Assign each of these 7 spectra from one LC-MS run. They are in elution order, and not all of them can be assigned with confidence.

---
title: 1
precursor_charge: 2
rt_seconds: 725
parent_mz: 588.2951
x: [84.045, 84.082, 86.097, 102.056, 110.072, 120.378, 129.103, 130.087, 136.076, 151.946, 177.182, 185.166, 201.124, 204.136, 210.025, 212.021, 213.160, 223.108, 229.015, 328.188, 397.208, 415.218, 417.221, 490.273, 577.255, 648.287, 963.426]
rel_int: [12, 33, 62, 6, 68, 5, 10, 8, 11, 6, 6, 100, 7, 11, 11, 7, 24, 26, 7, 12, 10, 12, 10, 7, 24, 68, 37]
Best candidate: VIDSIAC[+57.0215]GNAR
Conf.: secure, 99%
Peak annotations: 185.166 a2, 648.287 y6, 86.097 imm. L/I, 963.426 y9, 577.255 y5, 213.160 b2, 415.218 b4, 328.188 b3, 397.208 b4-H2O, 417.221 y4, 201.124 int(SI)

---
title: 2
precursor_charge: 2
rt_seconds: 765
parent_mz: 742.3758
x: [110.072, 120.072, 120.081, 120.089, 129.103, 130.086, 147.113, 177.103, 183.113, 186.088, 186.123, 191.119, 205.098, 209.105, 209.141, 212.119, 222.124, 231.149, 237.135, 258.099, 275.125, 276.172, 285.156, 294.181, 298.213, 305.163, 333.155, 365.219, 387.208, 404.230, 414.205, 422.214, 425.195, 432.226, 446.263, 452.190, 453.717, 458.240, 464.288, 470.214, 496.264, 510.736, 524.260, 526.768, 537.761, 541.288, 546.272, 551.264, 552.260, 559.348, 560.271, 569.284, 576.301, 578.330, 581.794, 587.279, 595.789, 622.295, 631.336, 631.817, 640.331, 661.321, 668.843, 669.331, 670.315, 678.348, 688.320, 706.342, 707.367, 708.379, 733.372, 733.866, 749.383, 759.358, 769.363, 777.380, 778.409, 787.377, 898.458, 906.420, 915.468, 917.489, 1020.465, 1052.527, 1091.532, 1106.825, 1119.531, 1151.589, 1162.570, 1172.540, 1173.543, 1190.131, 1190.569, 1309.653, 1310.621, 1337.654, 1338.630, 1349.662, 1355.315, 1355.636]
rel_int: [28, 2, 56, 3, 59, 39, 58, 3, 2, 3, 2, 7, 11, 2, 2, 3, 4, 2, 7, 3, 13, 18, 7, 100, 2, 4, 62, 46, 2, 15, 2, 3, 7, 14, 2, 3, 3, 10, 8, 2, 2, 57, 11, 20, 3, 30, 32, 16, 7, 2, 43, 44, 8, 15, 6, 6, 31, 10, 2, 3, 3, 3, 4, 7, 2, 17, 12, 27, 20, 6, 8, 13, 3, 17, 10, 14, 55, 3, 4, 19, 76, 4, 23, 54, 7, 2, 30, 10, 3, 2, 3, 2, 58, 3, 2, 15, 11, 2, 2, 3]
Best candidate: FGQVHHAENVAFK
Conf.: secure, 99%
Peak annotations: 294.181 y2, 915.468 y8, 333.155 b3, 129.103 y1-H2O, 147.113 y1, 1190.569 b11, 510.736 b9++, 120.081 imm. F, 778.409 y7, 1052.527 y9, 365.219 y3, 569.284 b5, 560.271 b10++, 130.086 y1-NH3, 595.789 b11++, 1119.531 b10, 541.288 a5, 110.072 imm. H, 706.342 b6, 1020.465 b9, 526.768 y9++, 707.367 y6, 906.420 b8, 276.172 y2-H2O, 678.348 a6, 1337.654 b12, 578.330 y5, 404.230 a4, 432.226 b4, 777.380 b7, 275.125 int(HH), 733.866 precursor-NH3++, 205.098 b2, 458.240 y8++, 1151.589 y10, 464.288 y4, 733.372 precursor-H2O++, 576.301 y10++, 1091.532 a10, 669.331 b12++, 237.135 int(VH), 552.260 b5-NH3, 285.156 int(GQV), 587.279 b11-NH3++, 668.843 y12++, 305.163 a3, 631.817 y11-NH3++, 186.088 int(GQ), 422.214 int(GQVH), 453.717 b8++, 1309.653 a12, 1162.570 a11, 640.331 y11++, 177.103 a2, 749.383 a7, 452.190 int(HAEN), 1173.543 b11-NH3, 209.105 int(HA), 209.141 int(VH-CO)

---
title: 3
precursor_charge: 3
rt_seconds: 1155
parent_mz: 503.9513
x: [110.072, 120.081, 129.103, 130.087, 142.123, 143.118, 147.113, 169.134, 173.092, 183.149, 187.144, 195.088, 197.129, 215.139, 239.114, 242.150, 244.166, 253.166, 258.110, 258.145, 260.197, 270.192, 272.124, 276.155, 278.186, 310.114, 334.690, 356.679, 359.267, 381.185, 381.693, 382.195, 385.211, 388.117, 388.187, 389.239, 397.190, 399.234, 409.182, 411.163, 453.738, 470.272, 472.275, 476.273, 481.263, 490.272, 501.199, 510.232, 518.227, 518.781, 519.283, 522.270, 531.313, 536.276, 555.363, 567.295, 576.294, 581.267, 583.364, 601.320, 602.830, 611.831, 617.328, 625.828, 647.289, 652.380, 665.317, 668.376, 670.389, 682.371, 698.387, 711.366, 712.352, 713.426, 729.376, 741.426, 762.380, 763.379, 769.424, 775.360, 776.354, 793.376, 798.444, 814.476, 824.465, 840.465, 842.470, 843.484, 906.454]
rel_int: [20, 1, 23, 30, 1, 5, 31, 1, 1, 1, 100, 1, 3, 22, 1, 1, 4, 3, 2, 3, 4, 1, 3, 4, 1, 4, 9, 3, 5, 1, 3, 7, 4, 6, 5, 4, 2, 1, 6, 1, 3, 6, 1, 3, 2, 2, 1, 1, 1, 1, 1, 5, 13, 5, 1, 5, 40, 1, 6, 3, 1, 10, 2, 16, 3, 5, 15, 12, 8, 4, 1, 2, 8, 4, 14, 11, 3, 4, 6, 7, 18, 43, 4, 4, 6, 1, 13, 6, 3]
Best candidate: LREALSATHGDVIK
Conf.: secure, 99%
Peak annotations: 576.294 b11++, 147.113 y1, 130.087 y1-NH3, 129.103 y1-H2O, 110.072 imm. H, 625.828 b12++, 842.470 b8, 531.313 y5, 668.376 y6, 741.426 b7, 611.831 y12-H2O++, 334.690 y6++, 670.389 b6, 470.272 b4, 769.424 y7, 824.465 b8-H2O, 409.182 int(HGDV), 359.267 y3, 567.295 b11-H2O++, 652.380 b6-H2O, 385.211 y7++, 260.197 y2, 310.114 int(HGD), 814.476 a8, 682.371 b13++, 713.426 a7, 272.124 int(GDV), 253.166 b2-NH3, 490.272 b9++, 481.263 b9-H2O++, 173.092 int(AT), 519.283 b10++ isotope, 399.234 b3, 270.192 b2, 239.114 int(TH), 411.163 int(THGD), 518.781 b10++, 195.088 int(HG), 840.465 y8
Probable co-eluting peptide: TLQEM[+15.9949]LEK (2+), giving 215.139 b2, 276.155 y2, 389.239 y3, 536.276 y4, 665.317 y5, 793.376 y6

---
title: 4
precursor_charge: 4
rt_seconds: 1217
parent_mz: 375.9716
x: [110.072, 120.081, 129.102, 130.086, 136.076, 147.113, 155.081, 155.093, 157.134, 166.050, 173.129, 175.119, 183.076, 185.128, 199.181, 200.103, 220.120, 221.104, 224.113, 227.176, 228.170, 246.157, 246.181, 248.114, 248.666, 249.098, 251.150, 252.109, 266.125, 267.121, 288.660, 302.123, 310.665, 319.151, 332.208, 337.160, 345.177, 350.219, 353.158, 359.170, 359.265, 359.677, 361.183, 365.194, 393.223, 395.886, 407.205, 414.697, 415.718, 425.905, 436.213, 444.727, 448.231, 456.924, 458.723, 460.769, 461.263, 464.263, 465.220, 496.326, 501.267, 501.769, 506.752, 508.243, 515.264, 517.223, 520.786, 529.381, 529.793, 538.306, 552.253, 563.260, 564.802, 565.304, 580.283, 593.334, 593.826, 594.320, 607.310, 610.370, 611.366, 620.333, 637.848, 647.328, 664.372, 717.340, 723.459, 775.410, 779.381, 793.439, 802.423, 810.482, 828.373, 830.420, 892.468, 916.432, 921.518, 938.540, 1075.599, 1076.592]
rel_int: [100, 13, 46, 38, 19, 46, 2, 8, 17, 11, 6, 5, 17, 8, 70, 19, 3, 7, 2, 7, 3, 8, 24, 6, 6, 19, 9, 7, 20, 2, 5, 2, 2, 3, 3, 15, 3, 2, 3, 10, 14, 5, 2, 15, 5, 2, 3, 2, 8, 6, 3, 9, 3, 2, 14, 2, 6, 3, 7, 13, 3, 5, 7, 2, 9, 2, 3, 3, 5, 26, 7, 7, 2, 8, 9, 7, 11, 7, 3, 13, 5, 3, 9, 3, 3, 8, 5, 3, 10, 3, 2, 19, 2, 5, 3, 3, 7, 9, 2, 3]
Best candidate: IIAQHQSLNHLVK
Conf.: secure, 99%
Peak annotations: 110.072 imm. H, 199.181 a2, 129.102 y1-H2O, 147.113 y1, 130.086 y1-NH3, 538.306 y9++, 246.181 y2, 266.125 int(QH), 810.482 y7, 200.103 int(AQ), 157.134 int(IA-CO), 337.160 int(AQH), 365.194 int(LNH), 359.265 y3, 610.370 y5, 496.326 y4, 593.826 y10-NH3++, 938.540 y8, 251.150 int(HL), 637.848 y11++, 185.128 int(IA), 921.518 y8-NH3, 227.176 b2, 252.109 int(NH), 593.334 y5-NH3, 465.220 int(AQHQ), 248.666 y4++, 461.263 y8-NH3++, 723.459 y6, 529.793 y9-NH3++, 464.263 int(NHLV), 228.170 y2-H2O, 353.158 int(HQS), 350.219 int(HLV), 224.113 int(NH-CO), 1075.599 y9, 460.769 y8-H2O++

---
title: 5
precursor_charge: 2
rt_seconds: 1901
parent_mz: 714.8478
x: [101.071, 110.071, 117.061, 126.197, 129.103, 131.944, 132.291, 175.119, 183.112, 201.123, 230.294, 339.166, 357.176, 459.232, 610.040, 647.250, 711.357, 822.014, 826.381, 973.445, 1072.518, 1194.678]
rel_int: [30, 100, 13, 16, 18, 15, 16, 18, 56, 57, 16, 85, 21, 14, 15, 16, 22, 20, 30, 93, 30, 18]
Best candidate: EVQVFDNGHEVR
Conf.: probable, 90%
Peak annotations: 110.071 imm. H, 973.445 y8, 339.166 b3-H2O, 201.123 a2, 826.381 y7, 1072.518 y9, 101.071 imm. Q, 711.357 y6, 357.176 b3, 175.119 y1

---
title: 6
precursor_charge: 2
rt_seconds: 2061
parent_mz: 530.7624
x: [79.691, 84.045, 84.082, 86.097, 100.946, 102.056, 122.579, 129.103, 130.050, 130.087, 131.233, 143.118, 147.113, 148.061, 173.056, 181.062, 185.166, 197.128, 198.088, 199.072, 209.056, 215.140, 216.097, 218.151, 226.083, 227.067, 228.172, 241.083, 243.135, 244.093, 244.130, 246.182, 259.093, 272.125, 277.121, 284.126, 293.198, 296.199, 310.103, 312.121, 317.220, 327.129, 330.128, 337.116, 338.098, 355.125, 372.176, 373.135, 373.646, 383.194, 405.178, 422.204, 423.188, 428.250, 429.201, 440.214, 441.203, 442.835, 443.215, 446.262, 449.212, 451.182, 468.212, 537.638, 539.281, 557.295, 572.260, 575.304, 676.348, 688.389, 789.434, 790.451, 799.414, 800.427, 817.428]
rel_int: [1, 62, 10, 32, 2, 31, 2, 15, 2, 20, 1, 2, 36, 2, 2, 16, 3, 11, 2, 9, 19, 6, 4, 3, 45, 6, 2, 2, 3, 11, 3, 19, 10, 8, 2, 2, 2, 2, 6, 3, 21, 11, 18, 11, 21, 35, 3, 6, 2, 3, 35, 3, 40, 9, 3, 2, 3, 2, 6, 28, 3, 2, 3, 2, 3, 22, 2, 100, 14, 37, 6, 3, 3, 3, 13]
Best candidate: ENEIEEAVK
Conf.: secure, 99%
Peak annotations: 575.304 y5, 84.045 imm. E-H2O, 226.083 b2-H2O, 688.389 y6, 147.113 y1, 355.125 b3-H2O, 86.097 imm. L/I, 102.056 a1, 446.262 y4, 557.295 y5-H2O, 317.220 y3, 130.087 y1-NH3, 246.182 y2, 330.128 int(EEA), 129.103 y1-H2O, 817.428 y7, 244.093 b2, 259.093 int(EE), 84.082 imm. K-NH3, 428.250 y4-H2O, 373.135 b3, 215.140 int(EI-CO), 227.067 b2-NH3, 443.215 int(IEEA), 216.097 a2, 799.414 y7-H2O, 429.201 int(EEAV), 468.212 b4-H2O, 243.135 int(EI), 312.121 int(EEA-H2O), 372.176 int(EIE), 241.083 int(EE-H2O), 228.172 y2-H2O

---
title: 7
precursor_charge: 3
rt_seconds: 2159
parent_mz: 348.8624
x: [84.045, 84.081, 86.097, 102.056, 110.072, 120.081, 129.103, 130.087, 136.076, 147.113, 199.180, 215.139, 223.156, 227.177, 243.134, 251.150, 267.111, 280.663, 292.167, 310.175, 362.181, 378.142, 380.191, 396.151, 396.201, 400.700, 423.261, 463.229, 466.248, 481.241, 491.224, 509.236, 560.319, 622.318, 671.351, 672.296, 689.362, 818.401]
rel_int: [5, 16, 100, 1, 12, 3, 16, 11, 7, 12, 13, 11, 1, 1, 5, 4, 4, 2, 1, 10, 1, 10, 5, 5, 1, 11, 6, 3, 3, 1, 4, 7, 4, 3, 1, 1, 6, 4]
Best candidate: LLEEHLYK
Conf.: uncertain, 50%
Other contenders: LLEEHIYK (uncertain, 50%)
Peak annotations (top candidate): 86.097 imm. L/I, 129.103 y1-H2O, 84.081 imm. K-NH3, 199.180 a2, 147.113 y1, 110.072 imm. H, 215.139 int(LE-CO), 400.700 y6-H2O++, 130.087 y1-NH3, 310.175 y2, 378.142 int(EEH-H2O), 509.236 int(LEEH), 136.076 imm. Y, 689.362 y5, 423.261 y3, 396.151 int(EEH), 243.134 int(LE), 380.191 int(EHL), 84.045 imm. E-H2O, 267.111 int(EH), 560.319 y4, 251.150 int(HL), 818.401 y6, 466.248 y7++, 622.318 b5, 280.663 y4++, 223.156 int(HL-CO), 227.177 b2, 292.167 y2-H2O, 102.056 imm. E, 671.351 y5-H2O, 362.181 int(EHL-H2O)

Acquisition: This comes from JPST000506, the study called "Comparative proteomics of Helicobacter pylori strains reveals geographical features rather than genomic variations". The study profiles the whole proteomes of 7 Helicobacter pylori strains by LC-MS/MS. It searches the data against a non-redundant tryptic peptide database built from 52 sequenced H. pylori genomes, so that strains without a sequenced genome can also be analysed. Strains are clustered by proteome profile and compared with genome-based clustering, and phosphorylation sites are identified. Experimental condition: organism: Helicobacter pylori. Peptides were generated by digestion with trypsin.